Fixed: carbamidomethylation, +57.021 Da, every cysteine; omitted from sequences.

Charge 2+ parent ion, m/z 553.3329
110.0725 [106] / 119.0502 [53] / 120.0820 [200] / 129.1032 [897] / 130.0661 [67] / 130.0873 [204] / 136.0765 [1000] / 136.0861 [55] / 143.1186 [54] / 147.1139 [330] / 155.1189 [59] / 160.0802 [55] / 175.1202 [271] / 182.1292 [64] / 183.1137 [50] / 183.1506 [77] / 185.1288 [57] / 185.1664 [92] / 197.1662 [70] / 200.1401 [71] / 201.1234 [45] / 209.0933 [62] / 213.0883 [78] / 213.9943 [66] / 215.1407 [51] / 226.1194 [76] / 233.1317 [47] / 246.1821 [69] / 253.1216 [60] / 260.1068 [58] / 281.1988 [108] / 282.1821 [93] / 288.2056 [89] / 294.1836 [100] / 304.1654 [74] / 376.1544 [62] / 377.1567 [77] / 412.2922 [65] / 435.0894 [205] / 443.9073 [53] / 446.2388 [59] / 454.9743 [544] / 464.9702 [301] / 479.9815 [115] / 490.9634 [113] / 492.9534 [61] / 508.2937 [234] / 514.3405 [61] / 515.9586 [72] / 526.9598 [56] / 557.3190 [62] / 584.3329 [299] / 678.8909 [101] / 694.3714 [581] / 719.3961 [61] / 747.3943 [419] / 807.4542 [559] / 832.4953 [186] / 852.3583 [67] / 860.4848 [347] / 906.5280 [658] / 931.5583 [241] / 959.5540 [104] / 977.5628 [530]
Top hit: KAVIWGLYR, near certain, 99%
Mods: none | Calculated mass: 1104.6444 Da | Error: +6.2 ppm | Share of listed intensity explained: 40% | Cleavages seen: 6 of 8 | Protein: DmX-like protein 1 (DMXL1, Q9Y485) | Neutral mass: 1104.651 Da
Marked peaks: 136.0765 = imm Y, 175.1202 = y1, 182.1292 = b2-H2O, 183.1137 = b2-NH3, 200.1401 = b2, 281.1988 = b3-H2O, 282.1821 = b3-NH3, 412.2922 = b4, 508.2937 = y4, 694.3714 = y5, 807.4542 = y6, 906.5280 = y7, 931.5583 = b8, 977.5628 = y8

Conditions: The material is from Homo sapiens. Protease used: trypsin. Ions fragmented via HCD.